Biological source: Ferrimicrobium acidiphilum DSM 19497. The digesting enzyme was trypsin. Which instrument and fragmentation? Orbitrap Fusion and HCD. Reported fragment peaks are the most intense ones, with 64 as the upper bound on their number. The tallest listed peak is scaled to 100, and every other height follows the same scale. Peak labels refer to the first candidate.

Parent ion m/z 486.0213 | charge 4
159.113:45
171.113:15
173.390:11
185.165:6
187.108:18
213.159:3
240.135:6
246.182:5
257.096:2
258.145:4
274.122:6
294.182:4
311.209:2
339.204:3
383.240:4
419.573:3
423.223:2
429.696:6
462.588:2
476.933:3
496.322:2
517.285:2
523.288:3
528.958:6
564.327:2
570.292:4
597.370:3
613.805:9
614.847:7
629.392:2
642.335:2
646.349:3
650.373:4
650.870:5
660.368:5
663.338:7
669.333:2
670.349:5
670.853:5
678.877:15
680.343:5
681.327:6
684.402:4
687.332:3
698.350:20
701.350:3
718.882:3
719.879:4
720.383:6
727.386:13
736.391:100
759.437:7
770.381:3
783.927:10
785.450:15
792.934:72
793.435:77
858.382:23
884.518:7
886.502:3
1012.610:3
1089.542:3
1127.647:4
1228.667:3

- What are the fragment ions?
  {"246.182": "y2+ +VK", "383.240": "y3+ +H", "496.322": "y4+ +L", "597.370": "y5+ +T", "684.402": "y6+ +S", "785.450": "y7+ +T", "884.518": "y8+ +V", "1012.610": "y9+ +K", "1127.647": "y10+ +D", "564.327": "y10++", "614.847": "y11++ +T", "650.373": "y12++ +A", "678.877": "y13++ +G", "736.391": "y14++ +N(deam)", "792.934": "y15++ +I", "528.958": "y15+++", "171.113": "b2+ +AV", "258.145": "b3+ +S", "727.386": "y14-H2O++", "783.927": "y15-H2O++", "240.135": "b3-H2O+", "339.204": "b4-H2O+", "159.113": "int(VS-CO)", "185.165": "int(VI-CO)", "187.108": "int(VS)", "213.159": "int(VI)", "650.870": "y12++ M+1", "793.435": "y15++ M+1"}

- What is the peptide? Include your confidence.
  AVSVIN(deam)GATDKVTSTLHVK
Conf.: 99%

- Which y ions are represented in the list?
  y2, y3, y4, y5, y6, y7, y8, y9, y10, y11, y12, y13, y14 and y15.

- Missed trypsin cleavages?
  Missed cleavage count: 1; located after K11.

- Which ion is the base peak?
  m/z 736.391 corresponds to y14++, i.e. the last 14 residues (NGATDKVTSTLHVK), charge 2+.